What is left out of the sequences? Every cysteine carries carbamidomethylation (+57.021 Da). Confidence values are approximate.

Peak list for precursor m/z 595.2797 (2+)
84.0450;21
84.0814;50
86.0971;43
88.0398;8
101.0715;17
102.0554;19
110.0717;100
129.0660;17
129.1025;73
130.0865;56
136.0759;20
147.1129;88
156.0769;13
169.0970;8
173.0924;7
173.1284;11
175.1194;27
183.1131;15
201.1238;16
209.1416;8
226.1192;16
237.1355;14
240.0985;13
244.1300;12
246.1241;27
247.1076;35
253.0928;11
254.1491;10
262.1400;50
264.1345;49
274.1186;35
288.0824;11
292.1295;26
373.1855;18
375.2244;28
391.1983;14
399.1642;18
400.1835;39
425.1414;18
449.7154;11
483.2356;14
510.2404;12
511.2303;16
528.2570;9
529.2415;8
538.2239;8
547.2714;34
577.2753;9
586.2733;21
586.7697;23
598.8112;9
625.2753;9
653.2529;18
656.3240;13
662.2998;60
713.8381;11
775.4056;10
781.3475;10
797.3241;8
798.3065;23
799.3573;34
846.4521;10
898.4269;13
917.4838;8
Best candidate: QYVHN[+0.9840]GDLDK
Confidence in the match: 99%
Next best: none close
Mods: deamidation on N5
Precursor error: +3.1 ppm
Share of listed intensity explained: 75%
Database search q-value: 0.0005
Order taken from the database: Q1-Y2, G6-D7
Matched peaks:
84.0450: Imm-Q-NH3
84.0814: Imm-K-NH3
86.0971: Imm-L/I
88.0398: Imm-D
101.0715: a1+
110.0717: Imm-H
129.1025: y1-H2O+
130.0865: y1-NH3+
136.0759: Imm-Y
147.1129: y1+
209.1416: internal-VH-CO
237.1355: internal-VH
244.1300: y2-H2O+
253.0928: internal-HN[+0.9840]
262.1400: y2+
264.1345: a2+
274.1186: b2-H2O+
288.0824: internal-N[+0.9840]GD
292.1295: b2+
373.1855: b3-H2O+
375.2244: y3+
391.1983: b3+
399.1642: b7-H2O++
400.1835: y7++
425.1414: internal-HN[+0.9840]GD
449.7154: y8++
511.2303: b4-NH3+
528.2570: b4+
547.2714: y5+
586.2733: prec-H2O++
586.7697: prec-NH3++
625.2753: b5-H2O+
662.2998: y6+
781.3475: y7-H2O+
797.3241: b7-H2O+
798.3065: b7-NH3+
799.3573: y7+
898.4269: y8+

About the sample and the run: The study covers Caenorhabditis elegans and Homo sapiens. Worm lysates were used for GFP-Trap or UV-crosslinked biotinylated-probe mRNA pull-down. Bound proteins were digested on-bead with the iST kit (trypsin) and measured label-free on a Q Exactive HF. Digestion was done with trypsin. Spectra from Q Exactive HF, fragmentation method HCD.